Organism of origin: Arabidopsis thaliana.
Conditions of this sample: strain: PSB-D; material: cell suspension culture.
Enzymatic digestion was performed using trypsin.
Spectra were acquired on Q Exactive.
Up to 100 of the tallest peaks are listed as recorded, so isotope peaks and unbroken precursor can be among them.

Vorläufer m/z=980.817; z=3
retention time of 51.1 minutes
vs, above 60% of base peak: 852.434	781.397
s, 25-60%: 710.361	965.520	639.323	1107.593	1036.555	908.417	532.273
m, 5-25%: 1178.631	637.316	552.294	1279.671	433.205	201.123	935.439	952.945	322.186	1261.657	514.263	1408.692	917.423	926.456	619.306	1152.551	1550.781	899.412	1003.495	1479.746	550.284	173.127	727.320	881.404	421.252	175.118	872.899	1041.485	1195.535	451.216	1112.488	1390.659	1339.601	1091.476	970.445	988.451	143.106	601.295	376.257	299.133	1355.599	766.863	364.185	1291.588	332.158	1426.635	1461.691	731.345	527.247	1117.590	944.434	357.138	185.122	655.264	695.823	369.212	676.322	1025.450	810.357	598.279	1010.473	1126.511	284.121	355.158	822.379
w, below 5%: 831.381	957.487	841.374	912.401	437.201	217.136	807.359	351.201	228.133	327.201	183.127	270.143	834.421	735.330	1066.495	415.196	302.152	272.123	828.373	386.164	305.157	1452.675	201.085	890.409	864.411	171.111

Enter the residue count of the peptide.
30 residues.

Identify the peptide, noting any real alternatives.
TVYSVSPSNPGSDVAAETAAALAAASMVFR 0.99

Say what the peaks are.
171.111 int(VA), 173.127 a2, 175.118 y1, 201.085 int(AE), 201.123 b2, 272.123 int(SPS), 299.133 int(PSN), 305.157 y2-NH3, 322.186 y2, 327.201 int(AAAL), 357.138 int(PGSD), 364.185 b3, 386.164 int(SPSN), 421.252 y3, 433.205 b4-H2O, 437.201 int(YSVS), 451.216 b4, 527.247 int(PGSDVA), 532.273 b5-H2O, 550.284 b5, 552.294 y4, 619.306 b6-H2O, 637.316 b6, 639.323 y5, 710.361 y6, 781.397 y7, 834.421 y8-H2O, 852.434 y8, 917.423 b9-H2O, 926.456 y19++, 935.439 b9, 965.520 y9, 1003.495 y21++, 1036.555 y10, 1107.593 y11, 1152.551 y24++, 1178.631 y12, 1261.657 y13-H2O, 1279.671 y13, 1291.588 b13, 1390.659 b14, 1461.691 b15, 1479.746 y15, 1550.781 y16

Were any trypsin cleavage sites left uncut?
No missed sites.

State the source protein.
Endoglucanase (AT9943_LOCUS5215, A0A7G2E832), residues 157 to 186 (shared; other genes: 2).